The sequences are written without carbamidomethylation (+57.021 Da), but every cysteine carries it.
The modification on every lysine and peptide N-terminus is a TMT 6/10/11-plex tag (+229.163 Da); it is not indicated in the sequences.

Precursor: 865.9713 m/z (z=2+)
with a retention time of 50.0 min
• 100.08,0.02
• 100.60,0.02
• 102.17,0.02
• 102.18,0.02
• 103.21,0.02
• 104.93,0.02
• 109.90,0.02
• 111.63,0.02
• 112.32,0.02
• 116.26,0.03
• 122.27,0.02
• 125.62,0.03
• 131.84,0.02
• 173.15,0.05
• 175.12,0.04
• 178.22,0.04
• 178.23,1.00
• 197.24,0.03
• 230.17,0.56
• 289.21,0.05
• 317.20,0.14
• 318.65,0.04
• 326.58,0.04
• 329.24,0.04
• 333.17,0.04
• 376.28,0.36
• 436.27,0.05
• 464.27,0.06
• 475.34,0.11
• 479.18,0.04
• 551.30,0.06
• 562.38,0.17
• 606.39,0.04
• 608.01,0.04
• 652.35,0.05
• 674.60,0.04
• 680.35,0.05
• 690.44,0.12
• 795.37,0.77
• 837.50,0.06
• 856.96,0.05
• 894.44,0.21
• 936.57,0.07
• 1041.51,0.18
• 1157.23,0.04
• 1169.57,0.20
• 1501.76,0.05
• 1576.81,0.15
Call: SFSEDVFQSVK
Probability correct: 0.99
Not ruled out: none in contention
PTMs: only the fixed ones
Explained intensity: 63%
Cleavages seen: 10 of 10
Protein: Similar to A-kinase anchor protein 11 (Protein kinase A-anchoring protein 11) (PRKA11) (A kinase anchor protein 220 kDa) (AKAP 220) (HAKAP220) (Akap11, A6HTX6)
Position in protein: 21-31
Species: Rattus norvegicus
Observed mass: 1729.928 Da
Ion assignments:
- 230.17: cleaved tag
- 289.21: a1
- 317.20: b1
- 376.28: y1
- 436.27: a2
- 464.27: b2
- 475.34: y2
- 551.30: b3
- 562.38: y3
- 652.35: a4
- 680.35: b4
- 690.44: y4
- 795.37: b5
- 837.50: y5
- 856.96: prec-18^2
- 894.44: b6
- 936.57: y6
- 1041.51: b7
- 1169.57: b8

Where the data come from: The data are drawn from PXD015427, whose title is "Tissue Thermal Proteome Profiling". The sample was taken from Rattus norvegicus. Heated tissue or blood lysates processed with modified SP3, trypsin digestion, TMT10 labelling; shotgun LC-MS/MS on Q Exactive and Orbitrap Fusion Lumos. The peptides come from proteins digested with trypsin. Ions fragmented via HCD.